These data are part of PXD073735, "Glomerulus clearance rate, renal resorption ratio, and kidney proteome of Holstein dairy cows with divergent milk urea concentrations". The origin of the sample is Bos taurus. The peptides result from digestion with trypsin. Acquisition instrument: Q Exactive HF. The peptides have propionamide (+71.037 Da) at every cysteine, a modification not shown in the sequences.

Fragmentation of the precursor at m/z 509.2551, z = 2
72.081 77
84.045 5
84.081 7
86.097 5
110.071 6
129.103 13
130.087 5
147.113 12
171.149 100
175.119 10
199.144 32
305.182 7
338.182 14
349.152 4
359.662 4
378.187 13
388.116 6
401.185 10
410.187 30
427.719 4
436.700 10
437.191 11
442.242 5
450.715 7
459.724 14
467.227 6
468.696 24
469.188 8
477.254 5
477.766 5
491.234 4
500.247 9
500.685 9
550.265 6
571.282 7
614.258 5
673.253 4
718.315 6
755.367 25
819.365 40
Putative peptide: VVTM[Oxidation]EHSAK (confidence 99%)
Mass error: -0.4 ppm
Explained intensity: 77%
Cleavages seen: 7 of 8
Residues whose order the peaks leave open: S7-A8
Ions assigned: Imm-V 72.081 | Imm-E-H2O 84.045 | Imm-K-NH3 84.081 | Imm-H 110.071 | y1-H2O 129.103 | y1-NH3 130.087 | y1 147.113 | a2 171.149 | b2 199.144 | y3 305.182 | y6++ 359.662 | y7-CH4SO++ 378.187 | y7-H2O++ 401.185 | y7++ 410.187 | y8-CH4SO++ 427.719 | y4 442.242 | y8-H2O++ 450.715 | y8++ 459.724 | prec-CH4SO++ 477.254 | prec-H2O++ 500.247 | y5 571.282 | y6 718.315 | y7-CH4SO 755.367 | y7 819.365